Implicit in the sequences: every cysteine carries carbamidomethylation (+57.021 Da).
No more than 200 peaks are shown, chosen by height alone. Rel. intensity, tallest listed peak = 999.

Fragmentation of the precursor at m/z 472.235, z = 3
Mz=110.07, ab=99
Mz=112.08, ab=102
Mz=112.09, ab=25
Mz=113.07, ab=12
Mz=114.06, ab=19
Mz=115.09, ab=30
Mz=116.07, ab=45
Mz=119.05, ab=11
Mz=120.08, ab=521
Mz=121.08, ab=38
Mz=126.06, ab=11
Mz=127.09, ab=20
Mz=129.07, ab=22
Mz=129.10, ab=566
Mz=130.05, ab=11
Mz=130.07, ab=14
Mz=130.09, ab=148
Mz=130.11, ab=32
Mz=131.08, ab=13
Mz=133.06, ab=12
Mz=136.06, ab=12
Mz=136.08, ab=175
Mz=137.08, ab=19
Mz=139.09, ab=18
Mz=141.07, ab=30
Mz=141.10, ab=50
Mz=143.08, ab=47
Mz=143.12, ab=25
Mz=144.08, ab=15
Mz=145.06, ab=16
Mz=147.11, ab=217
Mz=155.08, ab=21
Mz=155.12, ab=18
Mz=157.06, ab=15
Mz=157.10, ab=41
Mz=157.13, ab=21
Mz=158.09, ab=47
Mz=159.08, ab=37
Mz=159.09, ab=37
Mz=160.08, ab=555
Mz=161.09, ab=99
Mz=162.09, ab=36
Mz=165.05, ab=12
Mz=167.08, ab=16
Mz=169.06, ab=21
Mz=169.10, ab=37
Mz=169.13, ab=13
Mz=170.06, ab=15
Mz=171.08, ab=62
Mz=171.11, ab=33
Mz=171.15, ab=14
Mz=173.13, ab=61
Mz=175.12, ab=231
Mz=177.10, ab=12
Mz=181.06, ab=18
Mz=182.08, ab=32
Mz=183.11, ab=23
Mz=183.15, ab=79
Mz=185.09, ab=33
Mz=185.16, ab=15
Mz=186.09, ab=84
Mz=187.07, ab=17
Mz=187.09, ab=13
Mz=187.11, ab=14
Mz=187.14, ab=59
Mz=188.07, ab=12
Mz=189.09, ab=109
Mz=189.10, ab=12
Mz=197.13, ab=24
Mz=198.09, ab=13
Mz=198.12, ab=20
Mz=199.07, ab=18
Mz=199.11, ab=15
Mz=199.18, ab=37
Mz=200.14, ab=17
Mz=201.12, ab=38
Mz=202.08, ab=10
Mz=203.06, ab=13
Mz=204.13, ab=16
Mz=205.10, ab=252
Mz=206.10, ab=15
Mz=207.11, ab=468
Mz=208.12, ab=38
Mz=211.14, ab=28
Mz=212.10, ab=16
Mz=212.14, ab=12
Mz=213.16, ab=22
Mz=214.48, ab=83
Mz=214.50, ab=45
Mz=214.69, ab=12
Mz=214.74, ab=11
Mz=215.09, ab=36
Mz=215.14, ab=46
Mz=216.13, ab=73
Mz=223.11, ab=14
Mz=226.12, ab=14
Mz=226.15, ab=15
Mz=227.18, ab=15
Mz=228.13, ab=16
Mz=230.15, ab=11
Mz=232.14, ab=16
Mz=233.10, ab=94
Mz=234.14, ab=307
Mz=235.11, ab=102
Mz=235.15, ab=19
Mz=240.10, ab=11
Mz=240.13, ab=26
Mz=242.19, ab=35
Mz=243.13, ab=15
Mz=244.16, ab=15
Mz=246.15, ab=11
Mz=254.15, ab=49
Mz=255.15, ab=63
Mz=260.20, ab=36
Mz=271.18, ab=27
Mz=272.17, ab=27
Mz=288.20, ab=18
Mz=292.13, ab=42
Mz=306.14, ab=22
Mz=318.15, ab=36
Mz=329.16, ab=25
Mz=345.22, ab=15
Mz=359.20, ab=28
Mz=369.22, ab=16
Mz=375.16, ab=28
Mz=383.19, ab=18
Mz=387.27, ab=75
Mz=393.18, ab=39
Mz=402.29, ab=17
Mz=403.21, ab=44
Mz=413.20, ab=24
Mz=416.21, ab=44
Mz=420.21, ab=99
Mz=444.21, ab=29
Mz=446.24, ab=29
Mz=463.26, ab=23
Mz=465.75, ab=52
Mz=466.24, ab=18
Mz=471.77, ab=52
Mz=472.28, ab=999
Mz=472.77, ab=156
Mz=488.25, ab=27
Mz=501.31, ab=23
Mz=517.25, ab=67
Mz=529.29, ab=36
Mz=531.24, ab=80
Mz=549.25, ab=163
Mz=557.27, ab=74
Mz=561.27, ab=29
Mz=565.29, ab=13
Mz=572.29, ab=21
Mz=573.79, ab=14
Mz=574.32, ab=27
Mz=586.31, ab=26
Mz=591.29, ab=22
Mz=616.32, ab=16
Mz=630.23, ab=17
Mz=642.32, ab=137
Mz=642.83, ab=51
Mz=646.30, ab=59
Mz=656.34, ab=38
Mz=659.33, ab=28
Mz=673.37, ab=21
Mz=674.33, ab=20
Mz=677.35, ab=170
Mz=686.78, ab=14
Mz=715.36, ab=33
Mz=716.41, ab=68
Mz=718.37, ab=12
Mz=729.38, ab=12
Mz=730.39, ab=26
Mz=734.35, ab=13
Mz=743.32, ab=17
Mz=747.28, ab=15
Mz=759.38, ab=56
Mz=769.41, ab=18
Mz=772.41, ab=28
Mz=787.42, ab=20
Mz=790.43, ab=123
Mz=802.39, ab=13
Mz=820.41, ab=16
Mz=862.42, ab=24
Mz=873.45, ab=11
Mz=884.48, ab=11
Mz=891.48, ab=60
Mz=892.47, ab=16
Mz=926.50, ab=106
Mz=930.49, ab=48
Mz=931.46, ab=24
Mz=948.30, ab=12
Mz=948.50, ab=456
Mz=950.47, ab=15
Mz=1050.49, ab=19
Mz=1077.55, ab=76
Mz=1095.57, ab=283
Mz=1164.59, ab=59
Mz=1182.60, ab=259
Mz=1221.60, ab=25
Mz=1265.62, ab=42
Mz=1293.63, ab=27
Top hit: MTSFGTLKEGESK
Reliability: 0.99
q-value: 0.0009
Taxon: Mus musculus
Precursor neutral mass: 1413.683 Da
Fragment assignments: int TLKE at 472.28, y1-H2O at 129.10, F immonium at 120.08, int SF-CO at 207.11, y9 at 948.50, y2 at 234.14, y10 at 1095.57, y11 at 1182.60, a2 at 205.10, y1 at 147.11, y6 at 677.35, y5 at 549.25, y1-NH3 at 130.09, y12(2+) at 642.32, y7 at 790.43, int TS at 189.09, int SF at 235.11, int TS-CO at 161.09, y4 at 420.21, b2 at 233.10, y5-H2O at 531.24, y10-H2O at 1077.55, y2-H2O at 216.13, int TS-H2O at 171.08, y8 at 891.48, y11-H2O at 1164.59, int TL-CO at 187.14, y9-H2O(2+) at 465.75, y12(2+) isotope at 642.83, y9-H2O at 930.49, int TL at 215.14, a3 at 292.13, int TSFG at 393.18, int SF-CO isotope at 208.12, F immonium isotope at 121.08, int GT at 159.08, b2-H2O at 215.09, int LK at 242.19, int GT-H2O at 141.07, int KEGE at 444.21, y6-H2O at 659.33, int TL-H2O at 197.13, int FGT at 306.14, int EG-H2O at 169.06, y2 isotope at 235.15, y9-NH3(2+) at 466.24, int EG at 187.07, a2 isotope at 206.10, int GT-CO at 131.08

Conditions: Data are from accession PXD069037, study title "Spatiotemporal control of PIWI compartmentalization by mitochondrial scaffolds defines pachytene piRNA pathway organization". Sample organism: Mus musculus. Conditions of this sample: material: testis; genotype: wild type; time: adult; extract: immunoprecipitate. Protease for the digest: trypsin. The measurements were made on Q Exactive. The software merged each recognised isotope cluster into one peak at charge 1.